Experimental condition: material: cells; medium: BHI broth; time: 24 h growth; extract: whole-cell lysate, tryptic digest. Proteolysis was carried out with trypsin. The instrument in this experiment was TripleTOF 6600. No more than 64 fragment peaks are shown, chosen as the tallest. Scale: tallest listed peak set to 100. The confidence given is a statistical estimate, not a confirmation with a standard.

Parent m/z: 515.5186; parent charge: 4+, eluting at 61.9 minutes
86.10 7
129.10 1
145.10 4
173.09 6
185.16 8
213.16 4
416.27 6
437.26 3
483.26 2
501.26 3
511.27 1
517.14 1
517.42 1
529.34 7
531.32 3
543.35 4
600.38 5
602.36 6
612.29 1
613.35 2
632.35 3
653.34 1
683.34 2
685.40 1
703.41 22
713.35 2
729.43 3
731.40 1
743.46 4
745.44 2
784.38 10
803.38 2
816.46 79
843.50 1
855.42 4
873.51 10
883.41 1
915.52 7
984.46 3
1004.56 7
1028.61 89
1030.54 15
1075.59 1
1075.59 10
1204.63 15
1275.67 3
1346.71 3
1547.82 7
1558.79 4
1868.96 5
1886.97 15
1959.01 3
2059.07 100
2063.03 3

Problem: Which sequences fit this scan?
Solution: TAEKAPDAAEAMGITADRLK, 99%

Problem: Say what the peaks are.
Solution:
86.10 imm. L/I
129.10 y1-H2O
145.10 a2
173.09 b2
437.26 y8++
483.26 b5-H2O
501.26 b5
531.32 y4
602.36 y5
653.34 y19+++
685.40 y6-H2O
703.41 y6
713.35 b7
784.38 b8
855.42 b9
873.51 y8
984.46 b10
1004.56 y9
1075.59 y10
1204.63 y11
1275.67 y12
1346.71 y13
1558.79 y15
1868.96 y18-H2O
1886.97 y18
Likely co-fragmented peptide: IVSEALGALR (2+, m/z 514.81): b2 213.16, y5 529.34, y6 600.38, b6 613.35, y7 729.43, y8 816.46